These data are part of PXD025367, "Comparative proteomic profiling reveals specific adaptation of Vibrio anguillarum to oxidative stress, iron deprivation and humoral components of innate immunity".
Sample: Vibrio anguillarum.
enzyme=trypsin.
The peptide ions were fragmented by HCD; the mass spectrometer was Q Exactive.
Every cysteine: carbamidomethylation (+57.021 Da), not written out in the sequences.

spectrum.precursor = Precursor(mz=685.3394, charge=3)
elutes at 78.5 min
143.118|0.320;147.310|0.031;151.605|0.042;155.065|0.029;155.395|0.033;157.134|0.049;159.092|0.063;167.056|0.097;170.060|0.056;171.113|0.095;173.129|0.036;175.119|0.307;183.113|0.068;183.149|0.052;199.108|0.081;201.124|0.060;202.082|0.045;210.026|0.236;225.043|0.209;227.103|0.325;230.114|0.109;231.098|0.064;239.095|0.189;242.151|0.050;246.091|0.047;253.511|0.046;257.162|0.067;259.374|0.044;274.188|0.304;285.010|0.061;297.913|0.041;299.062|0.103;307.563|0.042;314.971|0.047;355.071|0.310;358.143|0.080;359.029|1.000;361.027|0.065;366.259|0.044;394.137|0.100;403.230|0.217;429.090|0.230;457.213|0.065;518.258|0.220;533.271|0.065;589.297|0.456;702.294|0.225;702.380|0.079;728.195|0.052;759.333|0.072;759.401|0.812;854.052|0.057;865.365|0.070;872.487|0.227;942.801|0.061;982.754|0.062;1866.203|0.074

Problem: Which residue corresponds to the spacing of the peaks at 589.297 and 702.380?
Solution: Observed difference: 113.083. Matching residue: leucine or isoleucine (L/I). Residue mass: 113.084.

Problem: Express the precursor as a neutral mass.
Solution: 2052.996 Da, the result of (m/z minus 1.00728) times 3.

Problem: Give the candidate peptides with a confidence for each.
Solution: GLPEMVMNYFIGLADEVR (0.90)

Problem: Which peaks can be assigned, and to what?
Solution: y7 = 759.401, y5 = 589.297, a2 = 143.118, y1 = 175.119, y2 = 274.188, y8 = 872.487, int. PEMVMN = 702.294, y4 = 518.258, y3 = 403.230, b2 = 171.113, int. PEM = 358.143, y6 = 702.380, y2-NH3 = 257.162, int. PEMV = 457.213, int. GLA = 242.151

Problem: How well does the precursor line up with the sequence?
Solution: We calculate m/z 685.3410, so the error is -2.4 ppm.

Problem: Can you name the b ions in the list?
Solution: b2.

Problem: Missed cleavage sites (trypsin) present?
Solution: None were missed.